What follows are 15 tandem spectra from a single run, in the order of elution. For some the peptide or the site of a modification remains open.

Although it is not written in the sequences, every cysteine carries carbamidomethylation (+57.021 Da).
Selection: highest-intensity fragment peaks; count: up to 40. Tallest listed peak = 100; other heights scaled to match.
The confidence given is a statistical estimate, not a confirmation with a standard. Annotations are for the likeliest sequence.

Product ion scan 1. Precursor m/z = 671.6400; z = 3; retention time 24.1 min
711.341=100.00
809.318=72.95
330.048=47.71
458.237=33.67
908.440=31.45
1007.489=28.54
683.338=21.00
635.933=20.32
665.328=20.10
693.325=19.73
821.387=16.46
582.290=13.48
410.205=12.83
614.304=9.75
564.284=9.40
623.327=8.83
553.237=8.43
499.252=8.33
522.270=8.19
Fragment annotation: 711.34 (y7-H3PO4), 809.32 (y7), 458.24 (y4), 908.44 (b11), 1007.49 (y10-H3PO4), 683.34 (b8), 665.33 (b8-H2O), 582.29 (b7), 410.21 (b5), 564.28 (b7-H2O), 553.24 (y10^2), 499.25 (internal PGATAT), 522.27 (internal PGAPAQ)
Candidate: PSPGATATPGAPAQPSS[+79.9663]PDAR
How sure: likely, 75%
Could also be: PSPGATATPGAPAQPS[+79.9663]SPDAR [unlikely, 15%]
These differ only in where the modification sits.
Observed mass: 2011.898 Da

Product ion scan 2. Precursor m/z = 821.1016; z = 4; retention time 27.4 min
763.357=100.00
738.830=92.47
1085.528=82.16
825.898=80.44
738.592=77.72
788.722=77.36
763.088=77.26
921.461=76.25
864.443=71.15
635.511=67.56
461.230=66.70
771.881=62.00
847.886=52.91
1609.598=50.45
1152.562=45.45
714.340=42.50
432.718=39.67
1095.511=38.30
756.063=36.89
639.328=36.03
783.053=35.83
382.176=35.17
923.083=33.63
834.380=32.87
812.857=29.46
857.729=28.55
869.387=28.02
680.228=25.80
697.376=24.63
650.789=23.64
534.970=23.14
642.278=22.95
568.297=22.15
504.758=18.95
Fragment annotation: 825.90 (y17^2), 921.46 (y8), 864.44 (y7), 461.23 (y8^2), 432.72 (y7^2), 1095.51 (y10), 639.33 (y5), 568.30 (y4), 504.76 (y9^2)
Candidate: CAPSAGS[+79.9663]PAAAVGRES[+79.9663]PGAAATSSSGPQAQQHR via the M+2 peak
How sure: unlikely, 35%
Could also be: CAPS[+79.9663]AGS[+79.9663]PAAAVGRESPGAAATSSSGPQAQQHR via the M+2 peak [unlikely, 15%]; CAPS[+79.9663]AGSPAAAVGRES[+79.9663]PGAAATSSSGPQAQQHR via the M+2 peak [unlikely, 10%]
These differ only in where the modification sits.
Observed mass: 3280.377 Da (M+2 peak)

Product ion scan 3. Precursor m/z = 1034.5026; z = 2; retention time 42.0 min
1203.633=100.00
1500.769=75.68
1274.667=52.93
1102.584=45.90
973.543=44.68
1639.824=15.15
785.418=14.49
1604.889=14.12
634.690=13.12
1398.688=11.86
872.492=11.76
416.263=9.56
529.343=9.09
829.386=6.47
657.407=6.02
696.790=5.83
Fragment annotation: 1203.63 (y10), 1500.77 (y13), 1274.67 (y11), 1102.58 (y9), 973.54 (y8), 872.49 (y7), 416.26 (y3), 529.34 (y4), 657.41 (y5)
Candidate: VLTSS[+79.9663]PEATETSQQLQLR
How sure: likely, 70%
Could also be: VLTS[+79.9663]SPEATETSQQLQLR [unlikely, 20%]; VLT[+79.9663]SSPEATETSQQLQLR [unlikely, 10%]
These differ only in where the modification sits.
Observed mass: 2066.991 Da

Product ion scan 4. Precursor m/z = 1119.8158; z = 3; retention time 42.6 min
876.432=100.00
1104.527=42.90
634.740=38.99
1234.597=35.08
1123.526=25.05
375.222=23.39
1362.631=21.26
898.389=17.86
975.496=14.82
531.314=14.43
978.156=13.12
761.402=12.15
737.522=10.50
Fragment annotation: 876.43 (y8), 1104.53 (y10), 375.22 (y3), 1362.63 (y12), 898.39 (b8-NH3), 975.50 (y9), 531.31 (y5), 761.40 (y7)
Candidate: SNIQENTQT[+79.9663]PTVQEESEEEEVDETGVEVK
How sure: possible, 50%
Could also be: SNIQENTQTPT[+79.9663]VQEESEEEEVDETGVEVK [unlikely, 10%]; SNIQENTQTPTVQEES[+79.9663]EEEEVDETGVEVK [unlikely, 10%]; S[+79.9663]NIQENTQTPTVQEESEEEEVDETGVEVK [unlikely, 10%]
These differ only in where the modification sits.
Observed mass: 3356.426 Da

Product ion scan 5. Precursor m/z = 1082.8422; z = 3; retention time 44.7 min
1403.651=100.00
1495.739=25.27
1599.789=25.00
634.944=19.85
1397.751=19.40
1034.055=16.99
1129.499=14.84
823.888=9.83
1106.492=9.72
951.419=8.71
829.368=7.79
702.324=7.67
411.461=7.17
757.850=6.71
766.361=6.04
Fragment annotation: 1403.65 (y12), 1599.79 (y14), 823.89 (b16^2), 1106.49 (y9), 951.42 (b9), 702.32 (y12^2)
Candidate: KSSVS[+79.9663]DAPVHITASGEPVPISEESEELDQK via the M+1 peak
How sure: unlikely, 15%
Could also be: KS[+79.9663]SVSDAPVHITASGEPVPISEESEELDQK via the M+1 peak [unlikely, 15%]; KSS[+79.9663]VSDAPVHITASGEPVPISEESEELDQK via the M+1 peak [unlikely, 15%]; KSSVSDAPVHITAS[+79.9663]GEPVPISEESEELDQK via the M+1 peak [unlikely, 5%]
These differ only in where the modification sits.
Observed mass: 3245.505 Da (M+1 peak)

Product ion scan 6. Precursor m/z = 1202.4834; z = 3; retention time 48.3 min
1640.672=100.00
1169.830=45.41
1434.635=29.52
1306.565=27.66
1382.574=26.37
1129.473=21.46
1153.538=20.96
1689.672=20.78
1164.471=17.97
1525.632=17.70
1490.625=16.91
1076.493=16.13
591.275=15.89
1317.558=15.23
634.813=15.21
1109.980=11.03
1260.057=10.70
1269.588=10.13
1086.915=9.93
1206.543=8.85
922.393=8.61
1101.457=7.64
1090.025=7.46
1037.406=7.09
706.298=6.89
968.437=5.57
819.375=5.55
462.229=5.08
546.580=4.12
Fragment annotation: 1640.67 (y28-H3PO4^2), 1169.83 (precursor-H3PO4^3), 1434.64 (y12), 1306.57 (y11), 1382.57 (y23-NH3^2), 1129.47 (y19-NH3^2), 1689.67 (y28^2), 1525.63 (y26-H3PO4^2), 1076.49 (y9), 591.28 (y5), 922.39 (b16-H3PO4^2), 1101.46 (b19-H3PO4^2), 1037.41 (b18-H3PO4^2), 706.30 (y6), 819.38 (y7), 462.23 (y4)
Candidate: NIDDAS[+79.9663]Q[+0.9840]MDLFHRDSDDDQTEEQLDESEAR
How sure: possible, 50%
Could also be: NIDDAS[+79.9663]QMDLFHRDSDDDQTEEQLDESEAR via the M+1 peak [unlikely, 15%]; N[+0.9840]IDDAS[+79.9663]QMDLFHRDSDDDQTEEQLDESEAR [unlikely, 10%]; NIDDASQMDLFHRDS[+79.9663]DDDQTEEQLDESEAR via the M+1 peak [unlikely, 10%]
Observed mass: 3604.428 Da

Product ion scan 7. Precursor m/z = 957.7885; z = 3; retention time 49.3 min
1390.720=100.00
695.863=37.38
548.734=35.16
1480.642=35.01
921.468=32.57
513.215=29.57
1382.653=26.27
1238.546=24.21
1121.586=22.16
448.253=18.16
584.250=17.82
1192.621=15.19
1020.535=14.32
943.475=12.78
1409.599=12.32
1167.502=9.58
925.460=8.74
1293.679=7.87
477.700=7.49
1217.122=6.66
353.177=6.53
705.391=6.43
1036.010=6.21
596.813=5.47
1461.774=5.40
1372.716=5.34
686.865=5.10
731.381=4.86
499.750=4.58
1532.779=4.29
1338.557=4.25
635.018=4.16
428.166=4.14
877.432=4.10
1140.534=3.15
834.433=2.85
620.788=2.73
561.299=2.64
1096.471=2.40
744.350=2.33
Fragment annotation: nothing assigned
Candidate: unknown
Observed mass: 2870.344 Da

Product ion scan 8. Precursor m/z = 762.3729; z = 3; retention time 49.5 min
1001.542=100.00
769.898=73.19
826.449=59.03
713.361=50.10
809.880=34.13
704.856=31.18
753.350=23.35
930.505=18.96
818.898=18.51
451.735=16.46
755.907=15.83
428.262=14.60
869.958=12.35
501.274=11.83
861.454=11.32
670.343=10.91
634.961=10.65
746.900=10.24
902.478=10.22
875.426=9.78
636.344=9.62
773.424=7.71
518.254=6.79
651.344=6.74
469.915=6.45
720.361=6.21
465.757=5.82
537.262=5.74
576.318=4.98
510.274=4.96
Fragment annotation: 1001.54 (b9), 769.90 (b15-H3PO4^2), 826.45 (b16-H3PO4^2), 713.36 (b14-H3PO4^2), 809.88 (b15-H2O^2), 753.35 (b14-H2O^2), 818.90 (b15^2), 451.74 (b8^2), 869.96 (b17-H3PO4^2), 501.27 (b9^2), 902.48 (b8), 875.43 (b16^2), 773.42 (b7), 518.25 (y5-H2O), 576.32 (internal PLHEV)
Candidate: APEKPLHEVPS[+79.9663]GNSLLSSETI
How sure: possible, 50%
Could also be: APEKPLHEVPSGNS[+79.9663]LLSSETI [possible, 40%]
These differ only in where the modification sits.
Observed mass: 2284.097 Da

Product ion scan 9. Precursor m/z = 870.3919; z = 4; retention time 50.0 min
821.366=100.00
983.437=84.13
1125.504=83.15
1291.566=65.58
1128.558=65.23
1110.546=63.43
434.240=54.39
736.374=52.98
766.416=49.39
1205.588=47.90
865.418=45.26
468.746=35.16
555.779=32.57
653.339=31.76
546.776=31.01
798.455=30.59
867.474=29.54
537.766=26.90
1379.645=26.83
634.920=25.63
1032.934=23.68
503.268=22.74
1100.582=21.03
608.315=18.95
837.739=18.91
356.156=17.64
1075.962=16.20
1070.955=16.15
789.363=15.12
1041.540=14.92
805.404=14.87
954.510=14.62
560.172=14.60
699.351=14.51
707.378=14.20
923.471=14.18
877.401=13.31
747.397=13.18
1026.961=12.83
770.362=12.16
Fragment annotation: 983.44 (y17-H3PO4^2), 1125.50 (y9), 1291.57 (y11-H3PO4), 1128.56 (b11), 1110.55 (b11-H2O), 434.24 (b8^2), 766.42 (b7), 468.75 (b9-H2O^2), 555.78 (b11-H2O^2), 653.34 (b6), 867.47 (b8), 1100.58 (a11), 1075.96 (y18^2), 1041.54 (b10), 805.40 (b16-H2O^2), 954.51 (b9), 699.35 (b14-H2O^2), 877.40 (y15-H3PO4^2), 1026.96 (y18-H3PO4^2), 770.36 (y6)
Candidate: RPPSQSLTSSSLSSPDIFDSPS[+79.9663]PEEDKEEHI
How sure: likely, 70%
Could also be: RPPSQSLTSSSLSSPDIFDS[+79.9663]PSPEEDKEEHI [unlikely, 15%]
These differ only in where the modification sits.
Observed mass: 3477.538 Da

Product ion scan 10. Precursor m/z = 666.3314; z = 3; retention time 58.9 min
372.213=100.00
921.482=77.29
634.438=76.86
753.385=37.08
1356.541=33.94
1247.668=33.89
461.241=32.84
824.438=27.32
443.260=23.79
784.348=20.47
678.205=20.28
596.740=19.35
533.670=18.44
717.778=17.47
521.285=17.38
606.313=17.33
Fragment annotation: 921.48 (y8), 753.39 (y6), 461.24 (y8^2), 824.44 (y7), 443.26 (y4), 606.31 (y5)
Candidate: PS[+79.9663]PAISVSVSAPAFYAPQK
How sure: possible, 45%
Could also be: PSPAISVS[+79.9663]VSAPAFYAPQK [unlikely, 20%]; PSPAIS[+79.9663]VSVSAPAFYAPQK [unlikely, 15%]; PSPAISVSVS[+79.9663]APAFYAPQK [unlikely, 10%]
These differ only in where the modification sits.
Observed mass: 1995.972 Da

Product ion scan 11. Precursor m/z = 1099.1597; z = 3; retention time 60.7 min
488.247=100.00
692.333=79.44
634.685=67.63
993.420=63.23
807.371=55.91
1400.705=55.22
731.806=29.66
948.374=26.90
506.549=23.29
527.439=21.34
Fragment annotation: 488.25 (y4), 692.33 (y6), 993.42 (y9), 807.37 (y7), 731.81 (y14^2)
Candidate: S[+79.9663]QLQALHIGLDSSSIGSGPGDAEADDGFPESR via the M+2 peak
How sure: unlikely, 15%
Could also be: SQLQALHIGLDSSS[+79.9663]IGSGPGDAEADDGFPESR via the M+2 peak [unlikely, 10%]; SQLQALHIGLDS[+79.9663]SSIGSGPGDAEADDGFPESR via the M+2 peak [unlikely, 10%]; SQLQALHIGLDSSSIGS[+79.9663]GPGDAEADDGFPESR via the M+2 peak [unlikely, 10%]
These differ only in where the modification sits.
Observed mass: 3294.457 Da (M+2 peak)

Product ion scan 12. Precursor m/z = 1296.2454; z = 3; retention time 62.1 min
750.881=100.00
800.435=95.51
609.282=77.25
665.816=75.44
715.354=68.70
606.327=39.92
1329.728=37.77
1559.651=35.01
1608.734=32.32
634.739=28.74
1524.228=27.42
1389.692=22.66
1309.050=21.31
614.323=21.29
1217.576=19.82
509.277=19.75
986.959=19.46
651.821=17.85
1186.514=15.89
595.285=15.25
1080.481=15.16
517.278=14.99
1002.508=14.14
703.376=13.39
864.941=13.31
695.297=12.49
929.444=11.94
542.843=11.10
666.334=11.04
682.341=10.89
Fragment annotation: 750.88 (b15^2), 609.28 (b12^2), 665.82 (b13^2), 715.35 (b14^2), 986.96 (b19^2), 1080.48 (b11), 864.94 (b17^2), 695.30 (b7), 929.44 (b18^2)
Candidate: CGSGPVHISGQHLVAVEEDAES[+79.9663]EDEEEEDVKLLSI
How sure: possible, 45%
Could also be: CGSGPVHISGQHLVAVEEDAESEDEEEEDVKLLS[+79.9663]I [possible, 40%]
These differ only in where the modification sits.
Observed mass: 3885.714 Da

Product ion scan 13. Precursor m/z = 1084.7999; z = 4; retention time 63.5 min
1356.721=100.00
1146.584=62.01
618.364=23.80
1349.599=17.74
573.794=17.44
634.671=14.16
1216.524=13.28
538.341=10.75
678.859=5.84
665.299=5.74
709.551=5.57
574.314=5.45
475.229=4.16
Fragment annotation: nothing assigned
Candidate: unassigned
Observed mass: 4335.170 Da

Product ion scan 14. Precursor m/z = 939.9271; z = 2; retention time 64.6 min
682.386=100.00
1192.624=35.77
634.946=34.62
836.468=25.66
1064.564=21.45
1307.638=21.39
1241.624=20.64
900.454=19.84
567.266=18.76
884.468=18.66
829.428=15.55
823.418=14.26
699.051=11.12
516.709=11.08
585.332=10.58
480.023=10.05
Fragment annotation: 682.39 (y6), 836.47 (y8-CH4SO), 900.45 (y8), 829.43 (y7), 585.33 (y5)
Candidate: S[+79.9663]MPNLQDIAM[+15.9949]PELAPR
How sure: probable, 85%
Could also be: S[+79.9663]M[+15.9949]PNLQDIAMPELAPR [unlikely, 5%]
These differ only in where the modification sits.
Observed mass: 1877.840 Da; Peptide ends: one end was not made by the enzyme

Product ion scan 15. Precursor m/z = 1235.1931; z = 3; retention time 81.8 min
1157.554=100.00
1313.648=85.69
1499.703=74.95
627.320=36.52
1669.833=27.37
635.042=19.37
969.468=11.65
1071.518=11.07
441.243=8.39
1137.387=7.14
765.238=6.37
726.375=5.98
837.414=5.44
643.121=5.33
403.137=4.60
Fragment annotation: 1157.55 (y10), 1313.65 (y12), 1499.70 (y14), 627.32 (y5), 1669.83 (y16), 969.47 (y8), 441.24 (y3), 1137.39 (b11), 726.38 (y6), 837.41 (y7-NH3)
Candidate: TDADSESDNSDNNT[+79.9663]IFVQGLGEGVSTDQVGEFFK via the M+1 peak
How sure: unlikely, 25%
Could also be: TDADSESDNS[+79.9663]DNNTIFVQGLGEGVSTDQVGEFFK via the M+1 peak [unlikely, 15%]; TDADSES[+79.9663]DNSDNNTIFVQGLGEGVSTDQVGEFFK via the M+1 peak [unlikely, 15%]; TDADS[+79.9663]ESDNSDNNTIFVQGLGEGVSTDQVGEFFK via the M+1 peak [unlikely, 15%]
These differ only in where the modification sits.
Observed mass: 3702.557 Da (M+1 peak)

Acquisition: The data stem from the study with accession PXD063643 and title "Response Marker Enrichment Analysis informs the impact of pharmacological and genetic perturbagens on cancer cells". The material is from Homo sapiens. This study builds and validates an enrichment method, Response Marker Enrichment Analysis, for inferring the effects of drugs on cancer cells from proteomics data. In this phosphoproteomics set, three acute myeloid leukaemia cell lines (P31/FUJ, MV4-11, HL-60) were treated with cytarabine for 2, 6 or 24 hours or left as controls, in triplicate, to build compound activity marker signatures. Conditions of this sample: strain: MV4-11; material: acute myeloid leukaemia cell line cells; health: acute myeloid leukaemia; treatment: cytarabine; dose: 2 µM; time: 6 h; extract: phosphopeptide enrichment (TiO2). Peptides were produced with trypsin as the protease. Spectrometer: Q Exactive.